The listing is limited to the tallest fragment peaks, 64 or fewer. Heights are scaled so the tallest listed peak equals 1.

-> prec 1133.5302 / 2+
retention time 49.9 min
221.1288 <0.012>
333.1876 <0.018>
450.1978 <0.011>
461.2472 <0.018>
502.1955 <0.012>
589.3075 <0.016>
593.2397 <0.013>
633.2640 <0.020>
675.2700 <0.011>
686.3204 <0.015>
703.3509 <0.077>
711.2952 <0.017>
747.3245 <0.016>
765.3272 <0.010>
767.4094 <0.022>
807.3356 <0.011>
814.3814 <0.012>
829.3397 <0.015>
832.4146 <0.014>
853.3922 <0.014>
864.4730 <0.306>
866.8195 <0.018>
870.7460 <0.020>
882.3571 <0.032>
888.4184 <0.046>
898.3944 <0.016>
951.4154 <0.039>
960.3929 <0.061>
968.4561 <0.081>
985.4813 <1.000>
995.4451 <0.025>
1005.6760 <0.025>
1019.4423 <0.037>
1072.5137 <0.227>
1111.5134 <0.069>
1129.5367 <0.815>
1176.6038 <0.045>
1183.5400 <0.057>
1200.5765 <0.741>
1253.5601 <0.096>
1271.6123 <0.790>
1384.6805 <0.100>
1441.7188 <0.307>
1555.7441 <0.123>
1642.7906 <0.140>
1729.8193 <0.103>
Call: TFNSSSSNGLAAGSPGQNQQTGR, 99%
Chemical formula: C90H144N32O37; Calculated mass: 2265.0370 Da; Precursor error: +3.9 ppm; Cleavages seen: 16 of 22; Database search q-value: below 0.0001; Source protein: RNA helicase (BN1205_067220, B9PMM2); Measured neutral mass: 2265.046 Da
Ions assigned:
221.1288 <0.012> [a2]
333.1876 <0.018> [y3]
450.1978 <0.011> [b4]
461.2472 <0.018> [y4]
502.1955 <0.012> [?]
589.3075 <0.016> [y5]
593.2397 <0.013> [?]
633.2640 <0.020> [?]
675.2700 <0.011> [?]
686.3204 <0.015> [y6-NH3]
703.3509 <0.077> [y6]
711.2952 <0.017> [b7]
747.3245 <0.016> [?]
765.3272 <0.010> [?]
767.4094 <0.022> [?]
807.3356 <0.011> [b8-H2O]
814.3814 <0.012> [y7-NH3]
829.3397 <0.015> [?]
832.4146 <0.014> [?]
853.3922 <0.014> [?]
864.4730 <0.306> [?]
866.8195 <0.018> [?]
870.7460 <0.020> [?]
882.3571 <0.032> [b9]
888.4184 <0.046> [y8]
898.3944 <0.016> [?]
951.4154 <0.039> [?]
960.3929 <0.061> [?]
968.4561 <0.081> [y9-NH3]
985.4813 <1.000> [y9]
995.4451 <0.025> [b10]
1005.6760 <0.025> [?]
1019.4423 <0.037> [?]
1072.5137 <0.227> [y10]
1111.5134 <0.069> [y11-H2O]
1129.5367 <0.815> [y11]
1176.6038 <0.045> [?]
1183.5400 <0.057> [y12-NH3]
1200.5765 <0.741> [y12]
1253.5601 <0.096> [?]
1271.6123 <0.790> [y13]
1384.6805 <0.100> [y14]
1441.7188 <0.307> [y15]
1555.7441 <0.123> [y16]
1642.7906 <0.140> [y17]
1729.8193 <0.103> [y18]

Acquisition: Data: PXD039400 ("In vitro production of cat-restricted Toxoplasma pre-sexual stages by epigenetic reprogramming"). Species listed for the study: Homo sapiens and Toxoplasma gondii RH. Sample details: strain: RH AP2XII-1 mAID / AP2XI-2 mAID; material: infected human foreskin fibroblast cells; genotype: AP2XII-1 and AP2XI-2 conditional double knockdown (auxin-inducible degron); treatment: indole-3-acetic acid (AP2 depletion); time: 48 h; medium: DMEM with 10% fetal bovine serum. Proteolysis was carried out with trypsin. Which instrument? Q Exactive HF.